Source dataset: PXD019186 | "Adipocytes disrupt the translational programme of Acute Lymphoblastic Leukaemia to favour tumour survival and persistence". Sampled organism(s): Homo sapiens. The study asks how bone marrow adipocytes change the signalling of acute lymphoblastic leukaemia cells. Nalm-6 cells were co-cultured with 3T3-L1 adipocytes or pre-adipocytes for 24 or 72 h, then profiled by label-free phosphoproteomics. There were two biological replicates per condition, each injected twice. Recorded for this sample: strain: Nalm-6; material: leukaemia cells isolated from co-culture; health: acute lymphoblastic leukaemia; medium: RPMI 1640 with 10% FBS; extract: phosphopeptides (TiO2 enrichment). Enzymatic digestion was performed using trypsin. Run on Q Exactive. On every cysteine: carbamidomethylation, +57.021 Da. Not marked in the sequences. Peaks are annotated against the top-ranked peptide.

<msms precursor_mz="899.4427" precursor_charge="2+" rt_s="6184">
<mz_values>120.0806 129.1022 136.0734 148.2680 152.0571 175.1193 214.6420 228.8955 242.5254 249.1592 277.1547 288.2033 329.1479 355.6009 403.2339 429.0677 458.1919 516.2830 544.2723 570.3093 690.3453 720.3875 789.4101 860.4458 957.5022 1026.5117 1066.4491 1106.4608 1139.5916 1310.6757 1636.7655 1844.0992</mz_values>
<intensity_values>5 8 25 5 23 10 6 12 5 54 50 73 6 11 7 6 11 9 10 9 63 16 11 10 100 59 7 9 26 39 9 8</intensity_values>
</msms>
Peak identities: 175.1193 is y1 +R; 288.2033 is y2 +L; 403.2339 is y3 +D; 690.3453 is y6 +TAD; 789.4101 is y7 +V; 860.4458 is y8 +A; 957.5022 is y9 +P; 277.1547 is b2 +LY; 570.3093 is y11-H3PO4++; 1310.6757 is y13-H3PO4; 544.2723 is b5-NH3; 249.1592 is a2; 136.0734 is immonium Y
Leading candidate: LYIGNLS(+79.97)PAVTADDLR
Match confidence: very high, 99%
Alternatives: none in contention
Modifications: phosphorylation on S7
Elemental formula: C76H125N20O28P
Protein match: Insulin-like growth factor 2 mRNA-binding protein 2 (IGF2BP2, Q9Y6M1)
Taxon: Homo sapiens
Neutral mass: 1796.871 Da